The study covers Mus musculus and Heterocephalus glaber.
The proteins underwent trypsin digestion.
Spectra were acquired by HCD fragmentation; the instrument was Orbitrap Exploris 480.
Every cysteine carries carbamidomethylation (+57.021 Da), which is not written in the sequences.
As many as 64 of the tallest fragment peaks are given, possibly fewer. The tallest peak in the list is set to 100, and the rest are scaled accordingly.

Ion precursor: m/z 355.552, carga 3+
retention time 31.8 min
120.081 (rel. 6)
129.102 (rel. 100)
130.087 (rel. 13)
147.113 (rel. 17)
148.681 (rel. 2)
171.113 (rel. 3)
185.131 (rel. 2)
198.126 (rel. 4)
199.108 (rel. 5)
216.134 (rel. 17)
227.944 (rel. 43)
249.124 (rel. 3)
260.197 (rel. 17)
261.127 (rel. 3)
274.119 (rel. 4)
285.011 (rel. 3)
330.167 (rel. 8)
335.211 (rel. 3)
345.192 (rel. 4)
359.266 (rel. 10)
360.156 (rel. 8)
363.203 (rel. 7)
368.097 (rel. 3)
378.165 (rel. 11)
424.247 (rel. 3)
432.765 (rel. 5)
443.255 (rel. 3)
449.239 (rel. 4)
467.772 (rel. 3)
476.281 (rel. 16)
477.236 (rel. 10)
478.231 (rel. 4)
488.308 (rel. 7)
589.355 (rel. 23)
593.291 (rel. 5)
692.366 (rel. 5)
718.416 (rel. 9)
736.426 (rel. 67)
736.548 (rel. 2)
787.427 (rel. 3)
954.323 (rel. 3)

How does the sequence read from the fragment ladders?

The precursor is at m/z 355.552, its charge is 3+, and its neutral mass is 1063.634 Da.

y-ion ladder, read starting at the C-terminus, from H2O plus a proton (19.018):
y1 147.113: +128.095 = K
y2 260.197: +113.084 = L/I
y3 359.266: +99.069 = V
y4 488.308: +129.042 = E
y5 589.355: +101.047 = T
y6 736.426: +147.071 = F
Remainder from the last y ion to MH+: 328.22 = a gap of unknown composition

Result: <gap 328.22>FTEVLK, incomplete where a mass is shown. Leu and Ile weigh the same, so both are written L.

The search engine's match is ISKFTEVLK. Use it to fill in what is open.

328.22 = ISK (calculated 328.211)
Its calculated mass is 1063.628 Da, and the precursor gives 1063.634.

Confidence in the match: confident, 99%
Fragment ions:
* 129.102 = y1-H2O
* 736.426 = y6
* 589.355 = y5
* 147.113 = y1
* 216.134 = int SK
* 260.197 = y2
* 130.087 = y1-NH3
* 378.165 = int FTE
* 477.236 = int FTEV
* 359.266 = y3
* 718.416 = y6-H2O
* 360.156 = int FTE-H2O
* 330.167 = int TEV
* 488.308 = y4
* 363.203 = int SKF
* 120.081 = imm(F)
* 432.765 = y7++
* 345.192 = int SKF-H2O
* 198.126 = int SK-H2O
* 249.124 = int FT
* 424.247 = y7-NH3++